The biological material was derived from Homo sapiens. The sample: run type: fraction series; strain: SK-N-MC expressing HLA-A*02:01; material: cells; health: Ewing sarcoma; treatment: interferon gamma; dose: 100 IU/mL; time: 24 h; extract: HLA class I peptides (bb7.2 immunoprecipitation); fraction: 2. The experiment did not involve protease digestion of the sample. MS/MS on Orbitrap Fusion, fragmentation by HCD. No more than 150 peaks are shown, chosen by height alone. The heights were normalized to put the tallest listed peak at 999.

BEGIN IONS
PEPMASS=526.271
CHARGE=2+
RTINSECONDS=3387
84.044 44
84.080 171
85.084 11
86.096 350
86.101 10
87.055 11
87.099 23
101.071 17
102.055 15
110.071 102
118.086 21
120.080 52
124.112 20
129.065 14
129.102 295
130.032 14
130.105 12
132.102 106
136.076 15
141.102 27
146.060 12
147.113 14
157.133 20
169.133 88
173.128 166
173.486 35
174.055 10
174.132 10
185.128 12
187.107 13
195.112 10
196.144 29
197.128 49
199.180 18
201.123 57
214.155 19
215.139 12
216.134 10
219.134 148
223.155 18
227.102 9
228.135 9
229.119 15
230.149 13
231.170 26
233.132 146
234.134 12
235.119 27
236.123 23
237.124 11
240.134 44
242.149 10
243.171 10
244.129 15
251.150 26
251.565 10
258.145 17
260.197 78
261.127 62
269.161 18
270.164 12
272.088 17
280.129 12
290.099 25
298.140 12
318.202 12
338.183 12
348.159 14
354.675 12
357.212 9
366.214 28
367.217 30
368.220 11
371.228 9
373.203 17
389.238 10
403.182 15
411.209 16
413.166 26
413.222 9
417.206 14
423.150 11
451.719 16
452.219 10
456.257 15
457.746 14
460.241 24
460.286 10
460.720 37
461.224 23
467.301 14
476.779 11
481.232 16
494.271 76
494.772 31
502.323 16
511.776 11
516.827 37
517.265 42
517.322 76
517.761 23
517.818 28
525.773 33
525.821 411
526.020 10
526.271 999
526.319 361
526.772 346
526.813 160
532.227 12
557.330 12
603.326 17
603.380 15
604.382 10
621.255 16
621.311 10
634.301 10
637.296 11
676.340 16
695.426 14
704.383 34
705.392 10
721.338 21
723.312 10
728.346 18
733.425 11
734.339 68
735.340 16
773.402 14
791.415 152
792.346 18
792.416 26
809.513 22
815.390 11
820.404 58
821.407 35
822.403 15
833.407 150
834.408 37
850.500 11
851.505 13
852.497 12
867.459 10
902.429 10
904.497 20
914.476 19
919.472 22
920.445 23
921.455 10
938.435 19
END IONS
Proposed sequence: M(ox)LSSDLEKL
How sure: 50%
Alternative assignments: M(ox)ISDSGLLSL - 50%
More than one peptide fits the precursor and some of the fragments.
Peak assignments for the first candidate: prec^2 526.271 | imm L/I 86.096 | prec^2 isotope 526.772 | imm K-NH3 84.080 | y7 791.415 | a2 233.132 | y1 132.102 | y2 260.197 | prec-CH4SO^2 494.271 | b2 261.127 | b2-CH4SO 197.128 | imm E-H2O 84.044 | prec-H2O^2 517.265 | b8^2 460.720 | y6 704.383 | prec-CH4SO^2 isotope 494.772 | y7 isotope 792.416 | int. SSD 290.099 | imm L/I isotope 87.099 | b8 920.445 | b8^2 isotope 461.224 | y8 904.497 | b7-CH4SO 728.346 | b7 792.346 | int. SSD-H2O 272.088 | y4 502.323 | b8-H2O^2 451.719 | int. LSSD 403.182 | imm E 102.055 | b3 348.159 | y7-H2O 773.402 | a2 isotope 234.134 | imm K-NH3 isotope 85.084 | y2-NH3 243.171 | y3 389.238 | y6 isotope 705.392 | b8-H2O 902.429 | b8-H2O^2 isotope 452.219 | b8 isotope 921.455 | y3-H2O 371.228